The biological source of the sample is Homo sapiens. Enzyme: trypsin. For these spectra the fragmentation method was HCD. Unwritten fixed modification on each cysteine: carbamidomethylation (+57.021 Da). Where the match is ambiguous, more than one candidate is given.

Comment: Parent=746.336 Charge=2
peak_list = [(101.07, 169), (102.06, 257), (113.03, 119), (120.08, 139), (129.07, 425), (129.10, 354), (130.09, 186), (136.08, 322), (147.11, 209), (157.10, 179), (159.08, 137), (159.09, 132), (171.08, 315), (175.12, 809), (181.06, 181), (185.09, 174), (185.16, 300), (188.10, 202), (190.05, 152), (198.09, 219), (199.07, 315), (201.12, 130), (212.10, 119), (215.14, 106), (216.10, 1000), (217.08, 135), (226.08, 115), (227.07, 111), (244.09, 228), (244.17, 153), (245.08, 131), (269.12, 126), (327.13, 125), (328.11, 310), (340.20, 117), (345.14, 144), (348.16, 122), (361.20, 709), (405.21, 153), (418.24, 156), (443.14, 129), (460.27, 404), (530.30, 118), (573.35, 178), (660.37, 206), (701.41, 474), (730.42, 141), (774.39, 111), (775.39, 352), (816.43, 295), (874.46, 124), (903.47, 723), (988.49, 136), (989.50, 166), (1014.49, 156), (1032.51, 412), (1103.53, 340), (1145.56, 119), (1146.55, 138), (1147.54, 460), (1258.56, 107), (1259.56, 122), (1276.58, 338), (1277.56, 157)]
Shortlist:
- TNEDQ[Deamidated]SDQLVWR (99%)
Modifications: deamidation on Q5; Order not fixed by the main ion series: T1-N2
Ions assigned: 175.12 (y1) | 361.20 (y2) | 460.27 (y3) | 573.35 (y4) | 701.41 (y5) | 816.43 (y6) | 903.47 (y7) | 1032.51 (y8) | 1147.54 (y9) | 1276.58 (y10) | 216.10 (b2) | 345.14 (b3) | 1014.49 (y8-H2O) | 1259.56 (y10-NH3) | 198.09 (b2-H2O) | 199.07 (b2-NH3) | 327.13 (b3-H2O) | 328.11 (b3-NH3) | 443.14 (b4-NH3) | 188.10 (a2) | 217.08 (internal Q[Deamidated]S) | 226.08 (internal NE-H2O) | 227.07 (internal ED-H2O) | 244.09 (internal NE) | 245.08 (internal ED) | 101.07 (Q immonium) | 102.06 (E immonium) | 159.09 (W immonium)